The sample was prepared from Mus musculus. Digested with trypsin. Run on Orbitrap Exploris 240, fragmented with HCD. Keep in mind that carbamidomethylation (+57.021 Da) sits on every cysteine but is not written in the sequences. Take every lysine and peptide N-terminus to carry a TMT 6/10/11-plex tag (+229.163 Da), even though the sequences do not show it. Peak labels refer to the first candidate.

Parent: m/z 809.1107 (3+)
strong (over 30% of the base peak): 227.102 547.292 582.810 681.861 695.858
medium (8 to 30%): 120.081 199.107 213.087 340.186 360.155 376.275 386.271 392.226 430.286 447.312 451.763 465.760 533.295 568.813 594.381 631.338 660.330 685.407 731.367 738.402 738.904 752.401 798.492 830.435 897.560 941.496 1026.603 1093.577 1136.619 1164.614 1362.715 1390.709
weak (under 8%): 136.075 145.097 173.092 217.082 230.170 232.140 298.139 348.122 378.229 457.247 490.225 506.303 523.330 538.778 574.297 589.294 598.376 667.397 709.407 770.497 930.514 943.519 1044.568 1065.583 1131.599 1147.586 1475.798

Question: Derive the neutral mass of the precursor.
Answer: Using (m/z − 1.00728) × 3, the mass is 2424.310 Da.

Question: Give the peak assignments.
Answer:
y1	376.275
y2	447.312
y3	594.381
y4	709.407
y6	941.496
b2	430.286
b4	598.376
b5	685.407
b6	798.492
b7	897.560
b8	1026.603
b5-H2O	667.397
a6	770.497
imm F	120.081
whole tag	230.170

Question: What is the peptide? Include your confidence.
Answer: SLPASLVEPDFVMTDFAK, very strong

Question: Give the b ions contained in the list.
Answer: b2, b4, b5, b6, b7 and b8.

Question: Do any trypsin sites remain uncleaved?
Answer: No site was missed.

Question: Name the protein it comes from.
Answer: Ubiquitin-like modifier-activating enzyme 1 (Uba1, Q02053), residues 305 to 322.